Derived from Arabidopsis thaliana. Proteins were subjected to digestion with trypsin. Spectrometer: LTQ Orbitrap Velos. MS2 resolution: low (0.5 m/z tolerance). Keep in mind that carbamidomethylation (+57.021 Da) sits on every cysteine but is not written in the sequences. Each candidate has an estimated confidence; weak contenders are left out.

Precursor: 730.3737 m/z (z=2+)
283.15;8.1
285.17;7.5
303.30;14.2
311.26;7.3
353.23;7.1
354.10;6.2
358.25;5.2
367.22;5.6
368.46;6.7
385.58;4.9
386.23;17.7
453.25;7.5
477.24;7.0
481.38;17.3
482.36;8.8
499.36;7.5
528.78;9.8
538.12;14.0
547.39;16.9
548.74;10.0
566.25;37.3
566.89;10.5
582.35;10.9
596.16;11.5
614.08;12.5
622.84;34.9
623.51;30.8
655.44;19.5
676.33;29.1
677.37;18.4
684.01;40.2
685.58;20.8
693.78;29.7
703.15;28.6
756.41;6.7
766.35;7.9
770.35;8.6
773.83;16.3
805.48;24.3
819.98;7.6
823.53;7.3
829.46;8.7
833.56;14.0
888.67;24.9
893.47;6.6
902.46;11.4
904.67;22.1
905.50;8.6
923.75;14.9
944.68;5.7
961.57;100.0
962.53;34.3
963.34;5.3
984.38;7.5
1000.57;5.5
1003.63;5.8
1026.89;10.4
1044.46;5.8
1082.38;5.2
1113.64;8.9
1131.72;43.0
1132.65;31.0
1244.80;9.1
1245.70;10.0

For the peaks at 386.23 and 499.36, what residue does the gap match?
The residue mass of leucine or isoleucine (L/I) is 113.08, which matches the gap of 113.13.

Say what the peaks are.
303.30,y2
311.26,b3-H2O
358.25,a4
386.23,b4
481.38,b5-H2O
499.36,b5
538.12,y9++
547.39,y4
566.25,y10++
614.08,y11-H2O++
622.84,y11++
655.44,b7
676.33,y5
805.48,y6
904.67,y7
905.50,y7 isotope
961.57,y8
962.53,y8 isotope
1113.64,y10-H2O
1131.72,y10
1132.65,y10 isotope
1244.80,y11

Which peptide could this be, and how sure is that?
NTIGIGVEEEDRK
How sure: 0.99
Not ruled out: none found

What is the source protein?
Protein STABILIZED1 (STA1, Q9ZT71), residues 613 to 625 (not unique: other genes encoding it, 4).

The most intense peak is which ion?
The ion y8 accounts for m/z 961.57: the last 8 residues (GVEEEDRK), charge 1+.